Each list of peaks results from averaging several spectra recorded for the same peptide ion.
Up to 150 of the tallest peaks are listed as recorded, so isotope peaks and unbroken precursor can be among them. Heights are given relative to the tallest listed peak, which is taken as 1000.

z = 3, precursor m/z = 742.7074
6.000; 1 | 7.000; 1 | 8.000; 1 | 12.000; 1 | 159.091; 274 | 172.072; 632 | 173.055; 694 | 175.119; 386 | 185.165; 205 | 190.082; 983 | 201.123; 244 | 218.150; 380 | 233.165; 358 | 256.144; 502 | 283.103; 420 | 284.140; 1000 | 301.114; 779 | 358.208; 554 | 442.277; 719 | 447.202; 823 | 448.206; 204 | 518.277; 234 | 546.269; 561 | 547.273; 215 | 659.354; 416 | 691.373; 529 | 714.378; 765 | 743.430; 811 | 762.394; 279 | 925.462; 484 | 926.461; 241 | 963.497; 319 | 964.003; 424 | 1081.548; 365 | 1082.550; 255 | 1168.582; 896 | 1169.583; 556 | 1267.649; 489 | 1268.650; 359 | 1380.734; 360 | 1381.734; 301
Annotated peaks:
- 218.150: y2 +AK
- 762.394: y7
- 925.462: y8 +Y
- 1081.548: y10 +GV
- 1168.582: y11 +S
- 1267.649: y12 +V
- 1380.734: y13 +L
- 963.497: y17²⁺
- 173.055: b2 +N(+0.98)G
- 301.114: b3 +Q
- 201.123: y2-NH3
- 283.103: b3-H2O
- 256.144: internal PW-CO
- 284.140: internal PW
- 447.202: internal PWY
- 546.269: internal PWYV
- 659.354: internal PWYVL
- 159.091: immonium W
- 448.206: internal PWY M+1
- 547.273: internal PWYV M+1
- 926.461: y8 M+1
- 964.003: y17²⁺ M+1
- 1082.550: y10 M+1
- 1169.583: y11 M+1
- 1268.650: y12 M+1
- 1381.734: y13 M+1
Interpretation: N(+0.98)GQPWYVLVSGVYASKEEAK
Confidence in the match: 99%
Mods: deamidation on N1 | Elemental formula: C102H152N24O32 | Calculated mass: 2225.1004 Da | Bond coverage: 9 of 19 | Protein match: Cell division protein DamX (damX, P11557) | Position in protein: 381-400

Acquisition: In terms of species, the sample is from Escherichia coli. Fragmented by HCD.